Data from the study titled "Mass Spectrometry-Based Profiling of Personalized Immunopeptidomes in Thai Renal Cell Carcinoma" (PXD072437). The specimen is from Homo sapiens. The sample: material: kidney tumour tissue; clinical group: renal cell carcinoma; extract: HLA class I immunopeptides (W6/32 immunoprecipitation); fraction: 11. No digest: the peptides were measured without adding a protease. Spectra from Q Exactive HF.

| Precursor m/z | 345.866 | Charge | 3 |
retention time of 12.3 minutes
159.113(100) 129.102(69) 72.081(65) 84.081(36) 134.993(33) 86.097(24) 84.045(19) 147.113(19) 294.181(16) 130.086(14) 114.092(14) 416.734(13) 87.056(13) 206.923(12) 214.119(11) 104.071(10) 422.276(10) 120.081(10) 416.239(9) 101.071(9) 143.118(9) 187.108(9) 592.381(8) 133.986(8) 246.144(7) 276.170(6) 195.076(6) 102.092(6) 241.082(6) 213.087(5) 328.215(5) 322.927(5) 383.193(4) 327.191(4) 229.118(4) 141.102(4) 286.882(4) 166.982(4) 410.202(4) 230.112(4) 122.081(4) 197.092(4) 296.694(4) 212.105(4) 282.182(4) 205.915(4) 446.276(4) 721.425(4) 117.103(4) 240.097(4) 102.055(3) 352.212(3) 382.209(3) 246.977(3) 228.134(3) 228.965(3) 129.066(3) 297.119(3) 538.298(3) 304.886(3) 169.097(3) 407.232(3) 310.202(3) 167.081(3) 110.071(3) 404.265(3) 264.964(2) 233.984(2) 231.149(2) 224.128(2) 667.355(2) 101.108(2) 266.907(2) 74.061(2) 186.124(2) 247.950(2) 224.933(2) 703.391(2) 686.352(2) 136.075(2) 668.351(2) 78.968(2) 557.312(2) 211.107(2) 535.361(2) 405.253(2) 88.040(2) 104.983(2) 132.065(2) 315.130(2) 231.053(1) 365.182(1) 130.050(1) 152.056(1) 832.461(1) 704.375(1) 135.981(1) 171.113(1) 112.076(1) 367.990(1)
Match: SVQEGIKFK
Estimated probability: 98%
Mods: none
Chemical formula: C47H78N12O14
Theoretical neutral mass: 1034.5760 Da
Cleavages seen: 7 of 8
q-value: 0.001
Protein: Amidophosphoribosyltransferase (PPAT, Q06203)
Organism: Homo sapiens
Neutral mass: 1034.576 Da
Stretches of unproven order: S1-V2
Peak assignments:
ion	m/z
y1	147.11
y1^2	74.06
y2	294.18
y3	422.28
y4	535.36
y5	592.38
y5^2	296.69
y6	721.43
b2	187.11
y1-H2O	129.10
y1-NH3	130.09
y2-H2O	276.17
y3-H2O	404.27
y3-NH3	405.25
y6-H2O^2	352.21
y7-NH3	832.46
y7-H2O^2	416.24
y7-NH3^2	416.73
b2-H2O	169.10
a2	159.11
internal GI-CO	143.12
internal GI	171.11
internal VQ	228.13
internal QEG-H2O	297.12
internal QEG	315.13
internal GIKF	446.28
immonium V	72.08
immonium E-H2O	84.05
immonium K-NH3	84.08
immonium L/I	86.10
immonium Q	101.07
immonium K	101.11
immonium E	102.06
immonium F	120.08